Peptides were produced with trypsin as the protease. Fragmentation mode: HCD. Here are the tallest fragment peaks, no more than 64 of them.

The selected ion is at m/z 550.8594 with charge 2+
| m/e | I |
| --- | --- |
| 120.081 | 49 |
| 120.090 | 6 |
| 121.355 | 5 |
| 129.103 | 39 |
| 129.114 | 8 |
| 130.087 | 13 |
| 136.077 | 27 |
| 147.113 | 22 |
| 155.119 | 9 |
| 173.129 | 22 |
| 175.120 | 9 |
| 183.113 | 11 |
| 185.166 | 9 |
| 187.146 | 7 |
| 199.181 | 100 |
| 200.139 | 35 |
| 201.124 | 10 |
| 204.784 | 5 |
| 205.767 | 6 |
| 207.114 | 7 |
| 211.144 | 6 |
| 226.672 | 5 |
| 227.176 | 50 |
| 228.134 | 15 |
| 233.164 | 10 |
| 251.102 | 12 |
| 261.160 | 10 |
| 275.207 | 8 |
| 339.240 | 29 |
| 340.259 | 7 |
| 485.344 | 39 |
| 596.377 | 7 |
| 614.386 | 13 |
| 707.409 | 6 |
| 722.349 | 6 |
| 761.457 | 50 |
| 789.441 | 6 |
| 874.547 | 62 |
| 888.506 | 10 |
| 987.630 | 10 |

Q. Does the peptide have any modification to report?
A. No, none.

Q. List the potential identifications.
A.
#1 LLLFEPLKK 99%

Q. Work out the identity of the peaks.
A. 199.181 is a2, 874.547 is y7, 227.176 is b2, 761.457 is y6, 120.081 is imm F, 129.103 is y1-H2O, 485.344 is y4, 339.240 is internal PLK, 147.113 is y1, 130.087 is y1-NH3, 614.386 is y5, 233.164 is internal LF-CO, 987.630 is y8, 261.160 is internal LF, 275.207 is y2, 596.377 is y5-H2O, 340.259 is b3, 211.144 is internal PL

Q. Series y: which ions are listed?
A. y1, y2, y4, y5, y6, y7 and y8.

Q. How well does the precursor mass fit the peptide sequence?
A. We calculate m/z 550.8575, so the error is +3.4 ppm.

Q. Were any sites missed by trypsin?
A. 1 (after K8).